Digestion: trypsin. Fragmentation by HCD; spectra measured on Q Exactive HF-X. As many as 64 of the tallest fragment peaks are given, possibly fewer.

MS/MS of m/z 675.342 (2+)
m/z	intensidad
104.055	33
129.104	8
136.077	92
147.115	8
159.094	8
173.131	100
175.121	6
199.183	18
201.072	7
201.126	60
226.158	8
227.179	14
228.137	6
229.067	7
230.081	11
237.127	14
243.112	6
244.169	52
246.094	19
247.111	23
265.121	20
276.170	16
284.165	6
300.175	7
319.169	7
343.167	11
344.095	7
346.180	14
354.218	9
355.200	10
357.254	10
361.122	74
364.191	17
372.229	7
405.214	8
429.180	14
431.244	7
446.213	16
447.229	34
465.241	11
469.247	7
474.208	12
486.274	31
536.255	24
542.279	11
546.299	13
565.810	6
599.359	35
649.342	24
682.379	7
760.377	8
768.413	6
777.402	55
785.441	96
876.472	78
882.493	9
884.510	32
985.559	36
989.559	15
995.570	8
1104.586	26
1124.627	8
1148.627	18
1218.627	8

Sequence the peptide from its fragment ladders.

The precursor has m/z 675.342 and charge 2+, which gives a neutral mass of 1348.669 Da.

y ions: C-terminus first, starting mass water plus a proton (19.018):
y1 175.121: +156.103 = R
y2 276.170: +101.049 = T
y3 405.214: +129.044 = E
y4 536.255: +131.041 = M
y5 649.342: +113.087 = L/I
y6 777.402: +128.060 = Q
y7 876.472: +99.070 = V
y8 989.559: +113.087 = L/I
y9 1104.586: +115.027 = D
y10 1218.627: +114.041 = N
End of the y ladder to MH+: 131.05 = M

For the b series, read from the N-terminus and start from a proton (1.007):
b2 246.094: +245.087 = a gap (could be M + N, in either order)
b3 361.122: +115.028 = D
b4 474.208: +113.086 = L/I

Record: peptide MNDIVQIMETR, matched; mass 1348.648 Da, calculated. The steps do not tell L from I, so the letters chosen there are not shown by the ladders.

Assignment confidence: 0.99
Peak annotations: y7 876.472; b3 361.122; y6 777.402; M immonium 104.055; y8-H2O(2+) 486.274; y9 1104.586; y5 649.342; y4 536.255; b2 246.094; y2 276.170; a4 446.213; y8 989.559; b4 474.208; internal NDI 343.167; y10 1218.627; y3 405.214; y6-NH3 760.377; b3-NH3 344.095; b2-NH3 229.067; y1 175.121